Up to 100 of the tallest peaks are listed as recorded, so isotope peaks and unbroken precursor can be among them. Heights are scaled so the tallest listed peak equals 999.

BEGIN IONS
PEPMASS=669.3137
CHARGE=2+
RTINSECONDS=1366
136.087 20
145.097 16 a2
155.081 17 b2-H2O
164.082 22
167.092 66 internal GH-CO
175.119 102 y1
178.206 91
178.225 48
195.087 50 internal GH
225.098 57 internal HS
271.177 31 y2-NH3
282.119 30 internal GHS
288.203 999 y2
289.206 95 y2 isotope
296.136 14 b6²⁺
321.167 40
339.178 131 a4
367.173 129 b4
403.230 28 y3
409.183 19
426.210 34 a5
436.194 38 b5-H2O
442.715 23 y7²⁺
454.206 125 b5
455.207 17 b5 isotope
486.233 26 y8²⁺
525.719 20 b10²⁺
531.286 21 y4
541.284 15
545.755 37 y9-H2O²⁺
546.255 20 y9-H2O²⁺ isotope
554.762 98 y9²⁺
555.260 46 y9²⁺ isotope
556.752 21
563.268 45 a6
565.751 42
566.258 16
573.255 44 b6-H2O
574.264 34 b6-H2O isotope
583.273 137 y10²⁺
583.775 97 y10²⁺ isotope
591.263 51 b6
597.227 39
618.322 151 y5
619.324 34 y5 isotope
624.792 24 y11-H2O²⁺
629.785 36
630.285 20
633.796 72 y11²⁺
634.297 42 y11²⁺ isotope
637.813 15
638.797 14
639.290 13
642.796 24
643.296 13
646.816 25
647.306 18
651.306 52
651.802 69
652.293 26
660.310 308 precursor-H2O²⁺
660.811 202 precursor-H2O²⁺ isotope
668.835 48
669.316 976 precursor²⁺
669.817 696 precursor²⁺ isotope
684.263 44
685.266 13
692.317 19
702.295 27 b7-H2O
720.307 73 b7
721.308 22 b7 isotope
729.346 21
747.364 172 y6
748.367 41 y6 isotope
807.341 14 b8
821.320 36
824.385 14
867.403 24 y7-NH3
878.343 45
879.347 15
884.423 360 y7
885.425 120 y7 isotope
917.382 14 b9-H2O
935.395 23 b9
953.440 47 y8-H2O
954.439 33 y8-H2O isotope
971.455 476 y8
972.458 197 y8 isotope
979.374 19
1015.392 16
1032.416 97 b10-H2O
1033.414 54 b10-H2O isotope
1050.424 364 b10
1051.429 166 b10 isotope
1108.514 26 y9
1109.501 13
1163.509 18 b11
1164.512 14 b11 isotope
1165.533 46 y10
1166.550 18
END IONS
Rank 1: ATGHSHESQDLR [0.99]
Modified residues: none; Molecular formula: C53H84N20O21; Calculated mass: 1336.6120 Da; Precursor error: +0.6 ppm; Intensity explained: 88%; Bonds covered: 11 of 11; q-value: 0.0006; Peptide ends: one end was not made by the enzyme; Stretches of unproven order: none

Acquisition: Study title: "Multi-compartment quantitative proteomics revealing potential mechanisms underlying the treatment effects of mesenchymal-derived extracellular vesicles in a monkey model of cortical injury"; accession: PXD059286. Sample species: Macaca mulatta. Conditions of this sample: material: depleted plasma; health: cortical injury of primary motor cortex; time: 14 days after injury (before second infusion). Protease: trypsin. Acquisition details: instrument Orbitrap Fusion Lumos, fragmentation HCD.